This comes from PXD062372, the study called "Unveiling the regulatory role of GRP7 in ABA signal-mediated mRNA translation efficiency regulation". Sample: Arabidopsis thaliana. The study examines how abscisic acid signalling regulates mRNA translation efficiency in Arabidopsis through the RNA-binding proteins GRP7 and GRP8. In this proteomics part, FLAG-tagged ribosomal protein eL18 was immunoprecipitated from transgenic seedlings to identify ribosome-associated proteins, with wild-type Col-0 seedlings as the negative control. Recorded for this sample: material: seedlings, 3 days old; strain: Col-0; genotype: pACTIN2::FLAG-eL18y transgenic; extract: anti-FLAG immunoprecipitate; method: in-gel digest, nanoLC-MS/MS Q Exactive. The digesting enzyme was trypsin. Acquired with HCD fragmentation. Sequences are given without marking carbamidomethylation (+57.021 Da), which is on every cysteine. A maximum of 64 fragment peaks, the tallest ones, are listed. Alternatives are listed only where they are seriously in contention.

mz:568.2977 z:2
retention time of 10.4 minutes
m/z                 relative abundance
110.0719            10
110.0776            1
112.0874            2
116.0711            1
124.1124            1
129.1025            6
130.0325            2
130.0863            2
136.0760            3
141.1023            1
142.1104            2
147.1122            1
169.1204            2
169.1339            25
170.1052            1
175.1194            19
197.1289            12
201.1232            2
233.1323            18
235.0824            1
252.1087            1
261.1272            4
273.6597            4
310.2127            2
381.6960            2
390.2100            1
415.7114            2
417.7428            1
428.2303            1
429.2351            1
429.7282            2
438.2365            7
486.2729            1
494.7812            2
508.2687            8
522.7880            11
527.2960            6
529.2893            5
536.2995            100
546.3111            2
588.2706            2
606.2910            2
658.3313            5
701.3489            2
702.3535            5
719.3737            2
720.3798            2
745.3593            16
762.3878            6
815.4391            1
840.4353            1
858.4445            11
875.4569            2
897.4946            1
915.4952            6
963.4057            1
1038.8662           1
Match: M[+15.9949]IISETNRR, 99%
Calculated monoisotopic mass: 1134.5815 Da | Precursor error: -0.6 ppm | Intensity explained: 65% | Cleavages seen: 5 of 8 | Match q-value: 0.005 | Protein's organism: Arabidopsis thaliana | Precursor neutral mass: 1134.581 Da | Residues whose order the peaks leave open: S4-E5, T6-R8
Peak labels: 112.09: Imm-R-NH3; 175.12: y1; 197.13: b2-CH4SO; 233.13: a2; 261.13: b2; 273.66: y4²⁺; 310.21: b3-CH4SO; 381.70: y6²⁺; 429.24: y7-H2O²⁺; 429.73: y7-NH3²⁺; 438.24: y7²⁺; 486.27: y8-NH3²⁺; 494.78: y8²⁺; 529.29: y4-NH3; 536.30: precursor-CH4SO²⁺; 546.31: y4; 658.33: y5-NH3; 745.36: y6-NH3; 762.39: y6; 858.44: y7-NH3